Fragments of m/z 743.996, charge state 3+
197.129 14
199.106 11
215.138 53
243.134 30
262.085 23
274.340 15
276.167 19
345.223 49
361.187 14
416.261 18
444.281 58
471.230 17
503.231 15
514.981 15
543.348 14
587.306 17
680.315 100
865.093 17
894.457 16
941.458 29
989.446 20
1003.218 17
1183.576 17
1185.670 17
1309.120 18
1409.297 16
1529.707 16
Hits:
  ELVAAM[+15.9949]EMYGNPSSM[+15.9949]HAFGR 0.20
  ELVAAMEM[+15.9949]YGNPSSM[+15.9949]HAFGR 0.20
  ELVAAM[+15.9949]EM[+15.9949]YGNPSSMHAFGR 0.15
  anything else 0.45
These differ only in where the modification sits.
Precursor neutral mass: 2228.966 Da
What each peak is for the leading candidate: 215.138 (a2) | 243.134 (b2) | 471.230 (y9-CH4SO^2+) | 503.231 (y9^2+) | 587.306 (y5) | 941.458 (y9-CH4SO)

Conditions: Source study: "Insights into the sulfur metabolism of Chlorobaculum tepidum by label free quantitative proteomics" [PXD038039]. Sample: Chlorobaculum tepidum TLS. Recorded for this sample: material: whole cell lysate; time: 40 hours post incubation. The peptides come from proteins digested with trypsin. MS2 fragmentation method: HCD.